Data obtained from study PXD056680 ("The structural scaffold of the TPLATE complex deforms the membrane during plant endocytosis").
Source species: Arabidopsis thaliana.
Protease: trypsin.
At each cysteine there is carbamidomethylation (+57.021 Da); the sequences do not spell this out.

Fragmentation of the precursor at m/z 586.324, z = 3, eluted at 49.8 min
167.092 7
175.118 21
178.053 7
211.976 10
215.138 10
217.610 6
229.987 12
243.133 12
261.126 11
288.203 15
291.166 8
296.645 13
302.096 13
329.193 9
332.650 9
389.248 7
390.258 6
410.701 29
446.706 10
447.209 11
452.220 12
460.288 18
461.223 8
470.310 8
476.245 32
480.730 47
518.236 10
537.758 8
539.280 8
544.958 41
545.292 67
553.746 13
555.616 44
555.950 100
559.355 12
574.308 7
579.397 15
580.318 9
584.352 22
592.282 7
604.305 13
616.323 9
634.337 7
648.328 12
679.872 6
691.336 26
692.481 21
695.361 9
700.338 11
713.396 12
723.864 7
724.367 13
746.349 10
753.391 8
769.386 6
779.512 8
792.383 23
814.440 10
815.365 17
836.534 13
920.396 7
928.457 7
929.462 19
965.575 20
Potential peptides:
1. ILRPVLSGETSQGQGSK (prob. 0.99)
Calculated monoisotopic mass: 1755.9479 Da | Explained intensity: 19% | Bonds covered: 9 of 16 | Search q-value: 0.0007
Annotation:
* 291.166 = y(3)
* 390.258 = b(7)²⁺
* 476.245 = y(5)
* 579.397 = b(5)
* 580.318 = parent-H2O³⁺
* 604.305 = y(6)
* 691.336 = y(7)
* 692.481 = b(6)
* 779.512 = b(7)
* 792.383 = y(8)
* 836.534 = b(8)
* 965.575 = b(9)